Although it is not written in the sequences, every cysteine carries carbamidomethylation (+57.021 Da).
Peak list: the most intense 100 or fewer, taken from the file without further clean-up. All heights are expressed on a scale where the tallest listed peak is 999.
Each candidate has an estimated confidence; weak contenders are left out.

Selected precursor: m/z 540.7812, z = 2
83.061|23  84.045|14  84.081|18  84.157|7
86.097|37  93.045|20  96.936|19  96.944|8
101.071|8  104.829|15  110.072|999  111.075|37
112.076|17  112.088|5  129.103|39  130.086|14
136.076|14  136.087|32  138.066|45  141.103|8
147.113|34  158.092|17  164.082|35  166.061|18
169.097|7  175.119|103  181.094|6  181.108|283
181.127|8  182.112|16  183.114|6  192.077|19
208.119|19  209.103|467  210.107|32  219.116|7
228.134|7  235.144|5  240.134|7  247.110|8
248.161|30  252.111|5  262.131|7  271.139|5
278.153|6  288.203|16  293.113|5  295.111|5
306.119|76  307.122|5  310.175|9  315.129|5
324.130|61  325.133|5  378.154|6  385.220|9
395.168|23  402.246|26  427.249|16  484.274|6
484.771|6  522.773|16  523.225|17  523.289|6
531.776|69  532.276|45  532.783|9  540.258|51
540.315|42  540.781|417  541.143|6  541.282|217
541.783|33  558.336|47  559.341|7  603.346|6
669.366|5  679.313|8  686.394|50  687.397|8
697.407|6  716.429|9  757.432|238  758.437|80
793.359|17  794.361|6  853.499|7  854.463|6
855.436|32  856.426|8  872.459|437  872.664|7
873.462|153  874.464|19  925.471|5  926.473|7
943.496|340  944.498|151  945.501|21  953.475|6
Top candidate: HADAQK(+27.99)NLR [0.90]
Modified residues: formylation on K6
Precursor error: +0.6 ppm
Bond coverage: 8 of 8
Observed mass: 1079.548 Da
Residues whose order the peaks leave open: none
Identified fragments: immonium Q-NH3 = 84.045, immonium L/I = 86.097, immonium Q = 101.071, immonium H = 110.072, immonium H M+1 = 111.075, immonium R-NH3 = 112.088, y1-NH3 = 158.092, y1 = 175.119, a2 = 181.108, a2 M+1 = 182.112, b2 = 209.103, b2 M+1 = 210.107, internal NL = 228.134, internal K(+27.99)N = 271.139, y2 = 288.203, b3-H2O = 306.119, b3-H2O M+1 = 307.122, internal DAQ = 315.129, b3 = 324.130, b3 M+1 = 325.133, y3-NH3 = 385.220, b4 = 395.168, y3 = 402.246, b5 = 523.225, precursor-H2O²⁺ = 531.776, precursor-H2O²⁺ M+1 = 532.276, precursor²⁺ = 540.781, precursor²⁺ M+1 = 541.282, precursor²⁺ M+2 = 541.783, y4 = 558.336, y4 M+1 = 559.341, y5-NH3 = 669.366, b6 = 679.313, y5 = 686.394, y5 M+1 = 687.397, y6 = 757.432, y6 M+1 = 758.437, b7 = 793.359, b7 M+1 = 794.361, y7-NH3 = 855.436, y7 = 872.459, y7 M+1 = 873.462, y7 M+2 = 874.464, y8-NH3 = 926.473, y8 = 943.496, y8 M+1 = 944.498, y8 M+2 = 945.501

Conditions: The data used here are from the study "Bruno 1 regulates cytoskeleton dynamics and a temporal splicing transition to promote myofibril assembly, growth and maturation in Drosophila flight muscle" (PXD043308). In terms of species, the sample is from Drosophila melanogaster. The study examines how the CELF family RNA-binding protein Bruno 1 (Bru1) controls myofibril assembly, growth and maturation and a developmental splicing transition in Drosophila indirect flight muscle. Whole-proteome label-free mass spectrometry compared control (w1118) and bru1 mutant (bru1M2) flight muscle at 72 h after puparium formation and in 1-day adults, with 4 biological replicates per genotype, alongside mRNA-Seq. Sample details: material: flight muscle. Digestion of the proteins employed trypsin. Instrument = Q Exactive HF; fragmentation = HCD.